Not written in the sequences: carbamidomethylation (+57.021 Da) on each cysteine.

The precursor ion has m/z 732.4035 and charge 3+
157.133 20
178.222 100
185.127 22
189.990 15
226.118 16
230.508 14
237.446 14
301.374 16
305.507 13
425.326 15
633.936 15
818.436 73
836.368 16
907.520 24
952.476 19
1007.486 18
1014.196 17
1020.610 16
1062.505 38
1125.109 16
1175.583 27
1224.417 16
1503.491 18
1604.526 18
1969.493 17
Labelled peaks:
y8	818.436
y10 +DE	1062.505
y11 +L	1175.583
b2 +AL	185.127
b9	907.520
b10 +L	1020.610
a2	157.133
Match: ALAVDPQVLLLDEPFGALDAK [highly likely]
Calculated mass: 2194.1885 Da; Error: +0.1 ppm; Bonds covered: 5 of 20; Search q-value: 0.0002; Protein: Sulfate ABC transporter, ATP-binding protein (cysA, A0R0W4); Order not fixed by the main ion series: A1-L2, A3-L9, D12-E13, P14-K21

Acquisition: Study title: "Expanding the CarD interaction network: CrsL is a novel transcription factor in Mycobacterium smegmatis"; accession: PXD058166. The sample is from Mycolicibacterium smegmatis. Proteins were proteolysed with trypsin. Fragmentation was carried out by HCD, with Orbitrap Fusion Lumos as the instrument.